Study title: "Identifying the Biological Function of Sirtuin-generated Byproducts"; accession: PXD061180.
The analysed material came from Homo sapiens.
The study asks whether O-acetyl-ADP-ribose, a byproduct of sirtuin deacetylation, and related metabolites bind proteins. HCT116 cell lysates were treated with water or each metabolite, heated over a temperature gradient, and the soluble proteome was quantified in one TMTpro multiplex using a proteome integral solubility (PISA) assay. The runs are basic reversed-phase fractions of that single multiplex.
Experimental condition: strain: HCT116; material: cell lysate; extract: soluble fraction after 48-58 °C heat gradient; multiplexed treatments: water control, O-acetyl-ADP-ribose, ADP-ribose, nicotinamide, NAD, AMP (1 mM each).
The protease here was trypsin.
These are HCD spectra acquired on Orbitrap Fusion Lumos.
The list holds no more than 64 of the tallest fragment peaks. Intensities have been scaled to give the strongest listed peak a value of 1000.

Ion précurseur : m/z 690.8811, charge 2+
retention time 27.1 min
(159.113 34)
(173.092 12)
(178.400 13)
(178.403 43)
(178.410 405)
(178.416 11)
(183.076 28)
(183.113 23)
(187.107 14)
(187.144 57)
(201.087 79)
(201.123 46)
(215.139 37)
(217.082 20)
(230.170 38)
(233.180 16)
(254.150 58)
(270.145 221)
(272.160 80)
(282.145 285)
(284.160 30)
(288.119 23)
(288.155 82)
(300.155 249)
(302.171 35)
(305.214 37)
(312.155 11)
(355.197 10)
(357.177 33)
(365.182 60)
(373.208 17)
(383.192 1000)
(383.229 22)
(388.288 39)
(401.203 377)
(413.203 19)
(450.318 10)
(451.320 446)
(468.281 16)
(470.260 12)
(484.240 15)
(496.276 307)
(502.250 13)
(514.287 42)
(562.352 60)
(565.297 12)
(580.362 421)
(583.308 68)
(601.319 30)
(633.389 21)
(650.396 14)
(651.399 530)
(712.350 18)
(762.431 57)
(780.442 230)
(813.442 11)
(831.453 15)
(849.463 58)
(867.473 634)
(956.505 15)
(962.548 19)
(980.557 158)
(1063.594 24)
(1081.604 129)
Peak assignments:
y1+: 451.320
y2+: 580.362
y3+: 651.399
y4+: 780.442
y5+: 867.473
y6+: 980.557
y7+: 1081.604
b2+: 201.087
b3+: 300.155
b4+: 401.203
b5+: 514.287
b6+: 601.319
y2-H2O+: 562.352
y3-H2O+: 633.389
y4-H2O+: 762.431
y5-H2O+: 849.463
y6-H2O+: 962.548
y7-H2O+: 1063.594
b2-H2O+: 183.076
b3-H2O+: 282.145
b4-H2O+: 383.192
b5-H2O+: 496.276
b6-H2O+: 583.308
b7-H2O+: 712.350
a2+: 173.092
a3+: 272.160
a4+: 373.208
internal SV-CO: 159.113
internal VT-H2O: 183.113
internal SV: 187.107
internal TL-CO: 187.144
internal VT: 201.123
internal TL: 215.139
internal SE: 217.082
internal SVT-H2O: 270.145
internal TLS-H2O: 284.160
internal SEA: 288.119
internal SVT: 288.155
internal TLS: 302.171
tag ion: 305.214
Call: [+42.0106]-ASVTLSEAEK[+304.2071] (prob. 99%)
Monoisotopic mass: 1379.7469 Da | Share of listed intensity explained: 87% | Source protein: Exosome complex component RRP42 (EXOSC7, Q15024) | Protein's organism: Homo sapiens | Measured neutral mass: 1379.748 Da | Residues the ladder does not order: A1-S2